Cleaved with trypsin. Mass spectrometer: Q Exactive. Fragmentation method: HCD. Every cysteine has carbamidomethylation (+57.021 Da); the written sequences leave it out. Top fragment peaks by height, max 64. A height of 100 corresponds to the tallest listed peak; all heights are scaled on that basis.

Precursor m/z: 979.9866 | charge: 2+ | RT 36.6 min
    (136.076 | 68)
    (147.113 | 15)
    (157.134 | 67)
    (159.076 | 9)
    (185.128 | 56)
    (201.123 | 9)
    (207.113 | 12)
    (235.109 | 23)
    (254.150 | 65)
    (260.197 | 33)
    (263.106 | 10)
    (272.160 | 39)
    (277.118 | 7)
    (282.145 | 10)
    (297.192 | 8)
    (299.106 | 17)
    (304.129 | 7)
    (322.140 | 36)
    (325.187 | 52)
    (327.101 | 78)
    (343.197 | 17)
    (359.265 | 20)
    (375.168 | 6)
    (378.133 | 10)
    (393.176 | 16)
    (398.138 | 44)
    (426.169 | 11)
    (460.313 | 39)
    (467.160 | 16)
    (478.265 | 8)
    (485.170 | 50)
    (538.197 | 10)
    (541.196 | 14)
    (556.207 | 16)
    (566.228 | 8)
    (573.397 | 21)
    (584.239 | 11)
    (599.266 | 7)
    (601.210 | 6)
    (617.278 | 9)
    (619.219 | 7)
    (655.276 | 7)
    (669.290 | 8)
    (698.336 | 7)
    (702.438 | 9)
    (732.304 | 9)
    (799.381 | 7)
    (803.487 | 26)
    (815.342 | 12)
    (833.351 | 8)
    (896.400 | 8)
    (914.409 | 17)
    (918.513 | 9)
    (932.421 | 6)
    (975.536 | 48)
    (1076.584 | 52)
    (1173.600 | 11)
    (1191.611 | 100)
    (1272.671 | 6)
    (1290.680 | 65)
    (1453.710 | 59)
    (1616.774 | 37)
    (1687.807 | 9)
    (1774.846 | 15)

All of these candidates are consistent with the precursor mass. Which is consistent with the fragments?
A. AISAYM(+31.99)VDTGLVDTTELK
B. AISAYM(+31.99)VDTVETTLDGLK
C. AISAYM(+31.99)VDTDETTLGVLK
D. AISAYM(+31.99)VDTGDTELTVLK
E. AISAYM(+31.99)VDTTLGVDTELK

Candidate D.

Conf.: very likely
Peak annotations:
immonium Y 136.08
y1 147.11
a2 157.13
internal SA 159.08
b2 185.13
internal IS 201.12
internal AY-CO 207.11
internal AY 235.11
b3-H2O 254.15
y2 260.20
internal M(+31.99)V 263.11
b3 272.16
internal YM(+31.99)-CO 299.11
internal SAY-H2O 304.13
internal SAY 322.14
b4-H2O 325.19
internal YM(+31.99) 327.10
b4 343.20
y3 359.27
internal M(+31.99)VD 378.13
internal AYM(+31.99) 398.14
internal YM(+31.99)V 426.17
y4 460.31
internal SAYM(+31.99) 485.17
internal YM(+31.99)VD 541.20
y5 573.40
b6 669.29
y6 702.44
y7 803.49
y8 918.51
y9 975.54
y10 1076.58
y11-H2O 1173.60
y11 1191.61
y12-H2O 1272.67
y12 1290.68
y13 1453.71
y14 1616.77
y15 1687.81
y16 1774.85